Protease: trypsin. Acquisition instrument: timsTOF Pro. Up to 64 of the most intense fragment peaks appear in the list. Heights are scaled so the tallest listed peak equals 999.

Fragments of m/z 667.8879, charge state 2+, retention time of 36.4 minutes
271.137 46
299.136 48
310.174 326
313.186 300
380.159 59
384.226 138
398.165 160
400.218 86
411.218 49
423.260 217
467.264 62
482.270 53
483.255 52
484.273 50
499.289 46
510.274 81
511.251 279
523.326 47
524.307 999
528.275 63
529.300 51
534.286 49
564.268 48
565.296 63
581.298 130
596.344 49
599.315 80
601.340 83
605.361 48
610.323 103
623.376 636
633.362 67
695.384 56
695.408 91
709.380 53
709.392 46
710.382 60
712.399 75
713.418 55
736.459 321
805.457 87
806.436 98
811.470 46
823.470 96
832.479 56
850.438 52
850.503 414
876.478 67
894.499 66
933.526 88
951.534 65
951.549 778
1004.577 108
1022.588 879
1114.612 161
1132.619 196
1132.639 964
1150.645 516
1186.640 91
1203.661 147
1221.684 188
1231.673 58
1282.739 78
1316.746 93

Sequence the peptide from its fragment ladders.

The 2+ precursor at m/z 667.8879 corresponds to a neutral mass of 1333.761 Da.

y series, reading in from the C-terminus, initial value water plus a proton (19.018):
y2 310.174: +291.156 = a gap, perhaps K + Y
y3 423.260: +113.086 = L/I
y4 524.307: +101.047 = T
y5 623.376: +99.069 = V
y6 736.459: +113.083 = L/I
y7 850.503: +114.044 = N
y8 951.549: +101.046 = T
y9 1022.588: +71.039 = A
y10 1150.645: +128.057 = Q
y11 1221.684: +71.039 = A
Mass difference, last y ion to MH+: 113.08 = L/I

b ions in order from the N-terminus, measured from a proton (1.007):
b(n) 313.186: +312.179 = unidentified residues
b(n) 384.226: +71.040 = A
b(n) 599.315: +215.089 = a gap, perhaps N + T, or Q + S
b(n) 712.399: +113.084 = L/I
b(n) 811.470: +99.071 = V

Sequence with mass gaps: LAQATNLVTL[gap 291.156]. L is written for L/I.

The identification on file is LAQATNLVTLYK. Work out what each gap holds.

291.156 = YK (calculated 291.158)
Whole peptide: calculated 1333.761 Da, measured 1333.761.

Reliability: near certain, 99%
Annotation: y4 (524.307), y10-18 (1132.639), y9 (1022.588), y8 (951.549), y5 (623.376), y10 (1150.645), y7 (850.503), y2 (310.174), y6 (736.459), b3 (313.186), y3 (423.260), y11 (1221.684), b4 (384.226), b6-18 (581.298), y9-18 (1004.577), int ATNL (400.218), b6 (599.315), b7 (712.399), b9-18 (894.499), b5-18 (467.264), y5-18 (605.361), b8 (811.470)